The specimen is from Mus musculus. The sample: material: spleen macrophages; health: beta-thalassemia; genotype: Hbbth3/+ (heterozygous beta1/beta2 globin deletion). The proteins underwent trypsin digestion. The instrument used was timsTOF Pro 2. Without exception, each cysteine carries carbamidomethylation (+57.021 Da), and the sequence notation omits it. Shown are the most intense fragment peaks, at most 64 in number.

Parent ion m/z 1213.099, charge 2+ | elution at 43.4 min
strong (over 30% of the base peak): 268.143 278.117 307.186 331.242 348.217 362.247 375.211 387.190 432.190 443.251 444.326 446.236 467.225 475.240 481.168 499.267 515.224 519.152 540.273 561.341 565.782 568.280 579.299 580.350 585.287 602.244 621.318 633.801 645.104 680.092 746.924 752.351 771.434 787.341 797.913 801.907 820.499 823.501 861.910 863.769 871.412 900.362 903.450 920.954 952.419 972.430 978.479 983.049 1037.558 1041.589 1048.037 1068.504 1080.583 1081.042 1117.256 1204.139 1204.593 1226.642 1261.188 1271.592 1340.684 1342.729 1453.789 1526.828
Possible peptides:
1) ELDINSDNAINFEEFLAMVIK - 90%
Mods: none | Molecular formula: C108H169N25O36S | Matched intensity: 17% | Organism: Mus musculus | Precursor neutral mass: 2424.183 Da | Order taken from the database: E1-N5, S6-D7, N8-A9, F12-L16, A17-K21
Ion assignments:
ion	m/z
y5	561.34
y10	1226.64
y11	1340.68
y12	1453.79
y16 2+	920.95
b5	585.29
b7	787.34
b9	972.43
parent-NH3 2+	1204.59